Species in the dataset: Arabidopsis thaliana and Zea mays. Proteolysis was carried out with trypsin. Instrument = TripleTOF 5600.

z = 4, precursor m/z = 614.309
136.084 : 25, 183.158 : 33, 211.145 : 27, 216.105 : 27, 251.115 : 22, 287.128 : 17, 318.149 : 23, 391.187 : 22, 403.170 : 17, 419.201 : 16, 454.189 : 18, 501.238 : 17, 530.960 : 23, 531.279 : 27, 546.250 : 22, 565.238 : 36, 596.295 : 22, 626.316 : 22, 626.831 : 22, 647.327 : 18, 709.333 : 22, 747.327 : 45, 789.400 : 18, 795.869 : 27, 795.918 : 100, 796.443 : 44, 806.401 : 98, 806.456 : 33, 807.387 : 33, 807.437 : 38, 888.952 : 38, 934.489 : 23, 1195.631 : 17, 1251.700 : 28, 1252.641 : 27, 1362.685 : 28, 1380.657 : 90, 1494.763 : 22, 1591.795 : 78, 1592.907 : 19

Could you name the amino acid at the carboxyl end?
Tyrosine, symbol Y.

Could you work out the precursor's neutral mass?
The expression (m/z − 1.00728) × 4 evaluates to 2453.207 Da.

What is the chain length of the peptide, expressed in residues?
Peptide length = 21 residues.

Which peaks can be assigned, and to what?
795.918: y13++ | 806.401: y6 | 1380.657: y11 | 747.327: b7-H2O | 888.952: y15++ | 565.238: b5 | 1362.685: y11-H2O | 211.145: PI internal | 216.105: b2 | 318.149: GPY internal | 530.960: y13+++ | 934.489: y7 | 709.333: y5 | 626.316: y10++ | 287.128: b3 | 501.238: y3

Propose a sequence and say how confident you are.
SQADYISVPIEGPYKPAHYRY (prob. 0.99)

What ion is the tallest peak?
You are looking at y13++ at m/z 795.918, which corresponds to the last 13 residues (PIEGPYKPAHYRY), charge 2+.

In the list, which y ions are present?
y3, y5, y6, y7, y10, y11, y13 and y15.

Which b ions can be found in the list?
b2, b3 and b5.

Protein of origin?
Adenosylhomocysteinase (B6T440, Zea mays), residues 465 to 485; it is shared, with other genes numbering 2.